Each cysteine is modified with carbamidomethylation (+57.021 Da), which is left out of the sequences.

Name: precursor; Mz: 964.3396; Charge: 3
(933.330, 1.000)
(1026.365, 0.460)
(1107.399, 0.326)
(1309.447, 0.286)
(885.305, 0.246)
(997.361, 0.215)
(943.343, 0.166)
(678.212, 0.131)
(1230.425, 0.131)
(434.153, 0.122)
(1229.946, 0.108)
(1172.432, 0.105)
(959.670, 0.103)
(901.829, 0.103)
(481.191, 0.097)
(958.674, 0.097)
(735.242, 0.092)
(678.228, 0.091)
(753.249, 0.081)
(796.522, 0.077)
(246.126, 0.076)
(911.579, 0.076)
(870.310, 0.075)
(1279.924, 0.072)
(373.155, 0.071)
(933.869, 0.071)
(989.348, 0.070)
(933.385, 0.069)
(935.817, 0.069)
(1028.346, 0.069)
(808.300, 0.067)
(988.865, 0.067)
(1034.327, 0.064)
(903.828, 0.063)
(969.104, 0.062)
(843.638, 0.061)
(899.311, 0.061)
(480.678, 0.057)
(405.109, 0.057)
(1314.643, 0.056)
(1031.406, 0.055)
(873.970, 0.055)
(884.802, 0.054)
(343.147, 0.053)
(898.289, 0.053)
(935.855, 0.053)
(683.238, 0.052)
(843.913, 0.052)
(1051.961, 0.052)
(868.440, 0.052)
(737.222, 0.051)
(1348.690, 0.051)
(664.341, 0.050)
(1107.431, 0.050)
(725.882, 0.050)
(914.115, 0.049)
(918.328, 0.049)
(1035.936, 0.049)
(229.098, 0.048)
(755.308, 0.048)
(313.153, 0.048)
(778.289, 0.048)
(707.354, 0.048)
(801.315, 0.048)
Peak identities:
884.80: y14^2+
933.33: y15^2+
997.36: y16^2+
1107.40: y18^2+
1309.45: y21^2+
434.15: b3
678.23: b5
735.24: b6
1026.37: b8
943.34: y8-NH3
246.13: a2
958.67: prec-NH3^3+
405.11: int CDE
Assignment: CICDEGYQPPM[+15.9949]CEDCPSCGSHCR
ID confidence: 90%
Modified residues: oxidation on M11 | Molecular formula: C110H167N35O43S7 | Error: -1.1 ppm | Protein match: Integrin beta-2 (Itgb2, P11835) | Position in protein: 602-624 | Precursor neutral mass: 2889.997 Da | Order not shown by the fragments: C1-I2, D4-E5, P10-R23

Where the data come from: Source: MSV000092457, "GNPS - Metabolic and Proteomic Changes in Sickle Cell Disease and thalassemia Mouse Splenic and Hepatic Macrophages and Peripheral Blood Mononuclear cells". Biological source: Mus musculus. The study asks how macrophage metabolism and proteome are reprogrammed in two mouse models of beta-globin disorders: Berkeley sickle cell mice (Berk-ss) and beta-thalassemia mice (Hbbth3/+). Both are compared with background C57BL6/J mice. Spleen macrophages, liver macrophages and peripheral blood mononuclear cells were profiled by metabolomics and proteomics. Conditions of this sample: material: spleen macrophages; health: beta-thalassemia; genotype: Hbbth3/+ (heterozygous beta1/beta2 globin deletion). The digesting enzyme was trypsin. The instrument was timsTOF Pro 2.